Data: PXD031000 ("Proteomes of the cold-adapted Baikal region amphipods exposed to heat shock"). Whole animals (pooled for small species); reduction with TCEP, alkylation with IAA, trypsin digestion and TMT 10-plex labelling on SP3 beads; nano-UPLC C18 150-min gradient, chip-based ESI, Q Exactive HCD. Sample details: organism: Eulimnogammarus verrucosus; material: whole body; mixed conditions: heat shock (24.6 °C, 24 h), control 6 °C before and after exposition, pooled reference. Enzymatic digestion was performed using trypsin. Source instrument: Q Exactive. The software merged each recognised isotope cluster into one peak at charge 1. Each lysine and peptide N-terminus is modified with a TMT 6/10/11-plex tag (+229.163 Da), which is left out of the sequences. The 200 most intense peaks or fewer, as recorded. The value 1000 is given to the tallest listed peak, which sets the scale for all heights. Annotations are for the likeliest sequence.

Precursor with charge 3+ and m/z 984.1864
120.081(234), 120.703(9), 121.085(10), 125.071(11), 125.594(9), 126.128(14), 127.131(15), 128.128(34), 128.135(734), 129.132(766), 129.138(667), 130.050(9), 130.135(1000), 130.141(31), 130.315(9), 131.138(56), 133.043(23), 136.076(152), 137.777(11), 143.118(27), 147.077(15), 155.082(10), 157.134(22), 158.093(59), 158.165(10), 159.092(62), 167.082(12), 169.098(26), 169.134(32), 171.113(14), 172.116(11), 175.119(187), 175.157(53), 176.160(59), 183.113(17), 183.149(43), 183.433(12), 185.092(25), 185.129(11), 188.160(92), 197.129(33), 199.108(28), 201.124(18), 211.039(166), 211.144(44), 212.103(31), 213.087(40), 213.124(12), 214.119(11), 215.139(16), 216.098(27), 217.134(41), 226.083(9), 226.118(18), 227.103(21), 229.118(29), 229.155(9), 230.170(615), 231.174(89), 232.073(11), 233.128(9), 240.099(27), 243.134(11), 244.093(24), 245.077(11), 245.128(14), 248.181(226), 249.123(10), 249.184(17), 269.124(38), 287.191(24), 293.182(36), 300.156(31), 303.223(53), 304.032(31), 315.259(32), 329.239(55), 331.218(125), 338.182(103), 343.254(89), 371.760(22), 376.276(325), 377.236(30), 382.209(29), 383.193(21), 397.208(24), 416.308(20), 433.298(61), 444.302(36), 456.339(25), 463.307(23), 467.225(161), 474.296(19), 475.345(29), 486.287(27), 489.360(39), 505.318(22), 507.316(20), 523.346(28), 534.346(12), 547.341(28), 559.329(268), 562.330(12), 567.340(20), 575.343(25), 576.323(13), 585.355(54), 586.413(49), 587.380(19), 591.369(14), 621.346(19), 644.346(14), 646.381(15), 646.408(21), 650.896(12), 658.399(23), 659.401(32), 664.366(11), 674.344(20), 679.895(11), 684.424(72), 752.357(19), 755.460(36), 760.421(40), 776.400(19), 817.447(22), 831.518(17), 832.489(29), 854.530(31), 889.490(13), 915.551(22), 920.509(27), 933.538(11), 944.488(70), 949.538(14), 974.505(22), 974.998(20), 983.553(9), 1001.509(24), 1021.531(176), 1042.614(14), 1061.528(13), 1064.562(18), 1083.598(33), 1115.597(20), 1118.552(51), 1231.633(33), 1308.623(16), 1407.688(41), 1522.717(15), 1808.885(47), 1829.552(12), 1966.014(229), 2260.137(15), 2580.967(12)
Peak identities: 376.276 = y1 | 523.346 = y2 | 817.447 = y4 | 287.191 = b1 | 486.287 = b3 | 585.355 = b4 | 684.424 = b5 | 755.460 = b6 | 854.530 = b7 | 1308.623 = y8-NH3 | 567.340 = b4-H2O | 120.081 = F immonium | 136.076 = Y immonium | 230.170 = intact tag | 126.128 = tag reporter | 127.131 = tag reporter | 128.128 = tag reporter | 128.135 = tag reporter | 129.132 = tag reporter | 129.138 = tag reporter | 130.135 = tag reporter | 130.141 = tag reporter | 131.138 = tag reporter | 121.085 = F immonium M+1 | 231.174 = intact tag M+1
ID: GAQVVAVN[+0.9840]DPFIALDYMVYMFK
Reliability: unlikely, 35%
Could also be: GAQVVAVNDPFIALDYMVYMFK selected as M+1 [unlikely, 35%]; another sequence or form [unlikely, 30%]
Neutral mass: 2949.537 Da